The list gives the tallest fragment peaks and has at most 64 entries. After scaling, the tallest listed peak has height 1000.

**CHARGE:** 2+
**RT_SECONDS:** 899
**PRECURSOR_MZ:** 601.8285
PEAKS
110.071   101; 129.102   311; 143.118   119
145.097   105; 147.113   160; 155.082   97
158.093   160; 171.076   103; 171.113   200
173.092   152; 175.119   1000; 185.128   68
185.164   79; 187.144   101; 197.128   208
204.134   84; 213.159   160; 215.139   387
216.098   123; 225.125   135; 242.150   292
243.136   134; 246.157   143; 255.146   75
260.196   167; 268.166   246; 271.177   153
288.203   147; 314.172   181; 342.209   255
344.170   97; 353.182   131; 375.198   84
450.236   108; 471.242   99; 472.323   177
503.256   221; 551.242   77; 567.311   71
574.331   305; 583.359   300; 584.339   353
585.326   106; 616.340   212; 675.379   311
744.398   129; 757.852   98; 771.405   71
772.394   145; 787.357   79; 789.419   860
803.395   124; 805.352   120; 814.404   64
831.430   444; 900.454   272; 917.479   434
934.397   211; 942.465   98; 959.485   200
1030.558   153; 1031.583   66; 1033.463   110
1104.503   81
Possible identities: {"ATLQNTGTQLR": 0.99}
Theoretical neutral mass: 1201.6415 Da; Precursor mass error: +0.8 ppm; Share of listed intensity explained: 39%; Taxon: Bos taurus; Precursor neutral mass: 1201.642 Da
What each peak is: y1 = 175.119, y7 = 789.419, y8 = 917.479, y6 = 675.379, y5 = 574.331, y8-NH3 = 900.454, b3-H2O = 268.166, y1-NH3 = 158.093, y9 = 1030.558, y2-NH3 = 271.177, b2 = 173.092, y2 = 288.203, y7-NH3 = 772.394, y8-H2O^2 = 450.236, a2 = 145.097, b2-H2O = 155.082, y7-H2O = 771.405
Probable co-eluting peptide: VAVEEVDEEGK, charge 2, m/z 602.29; its peaks: y1 = 147.113, b2 = 171.113, y2 = 204.134, y7 = 805.352, y8 = 934.397, y9 = 1033.463, y10 = 1104.503

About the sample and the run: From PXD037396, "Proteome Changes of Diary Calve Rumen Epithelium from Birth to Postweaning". The sample under study is from Bos taurus. The sample: strain: Holstein; material: rumen epithelium. For digestion, trypsin was used. Recorded with HCD fragmentation (instrument: Q Exactive HF).